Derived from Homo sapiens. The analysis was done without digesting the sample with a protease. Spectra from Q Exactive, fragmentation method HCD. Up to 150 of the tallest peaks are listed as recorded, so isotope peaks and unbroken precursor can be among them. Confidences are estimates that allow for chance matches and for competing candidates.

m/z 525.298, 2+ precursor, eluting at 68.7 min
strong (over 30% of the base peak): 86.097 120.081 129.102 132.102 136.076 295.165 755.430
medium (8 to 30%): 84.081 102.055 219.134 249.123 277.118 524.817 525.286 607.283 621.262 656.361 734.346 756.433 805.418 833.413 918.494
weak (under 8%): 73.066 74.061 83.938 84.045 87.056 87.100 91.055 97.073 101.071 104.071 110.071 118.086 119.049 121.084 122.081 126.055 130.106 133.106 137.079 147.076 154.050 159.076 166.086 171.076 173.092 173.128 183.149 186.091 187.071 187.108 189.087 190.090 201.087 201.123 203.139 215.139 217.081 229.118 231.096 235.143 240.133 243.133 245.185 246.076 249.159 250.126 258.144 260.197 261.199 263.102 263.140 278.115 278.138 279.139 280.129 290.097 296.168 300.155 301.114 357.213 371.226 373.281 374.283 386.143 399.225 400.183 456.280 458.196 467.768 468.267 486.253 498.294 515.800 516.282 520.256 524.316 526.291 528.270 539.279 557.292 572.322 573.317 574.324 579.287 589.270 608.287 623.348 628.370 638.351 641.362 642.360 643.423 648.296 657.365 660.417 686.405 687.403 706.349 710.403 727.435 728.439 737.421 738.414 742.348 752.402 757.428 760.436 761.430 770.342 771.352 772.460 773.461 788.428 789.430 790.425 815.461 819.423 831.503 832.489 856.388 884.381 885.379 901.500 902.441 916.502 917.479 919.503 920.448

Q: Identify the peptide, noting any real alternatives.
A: {"KEVEAVVYL": 0.99}

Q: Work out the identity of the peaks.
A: Imm-E-H2O at 84.045 | Imm-K-NH3 at 84.081 | Imm-L/I at 86.097 | Imm-L/I iso1 at 87.100 | Imm-E at 102.055 | y_1 at 132.102 | y_1 iso1 at 133.106 | Imm-Y at 136.076 | Imm-Y iso1 at 137.079 | internal EA-CO at 173.092 | internal EA at 201.087 | internal EV-CO at 201.123 | internal EV at 229.118 | internal VY-CO at 235.143 | b_2-H2O at 240.133 | b_2 at 258.144 | internal VY at 263.140 | y_2 at 295.165 | y_2 iso1 at 296.168 | internal VEA at 300.155 | b_3 at 357.213 | internal VEAV at 399.225 | b_4 at 486.253 | b_5-H2O at 539.279 | b_5 at 557.292 | a_6 at 628.370 | b_6-H2O at 638.351 | b_6 at 656.361 | b_6 iso1 at 657.365 | a_7 at 727.435 | a_7 iso1 at 728.439 | b_7-H2O at 737.421 | b_7 at 755.430 | b_7 iso1 at 756.433 | b_8 at 918.494 | b_8 iso1 at 919.503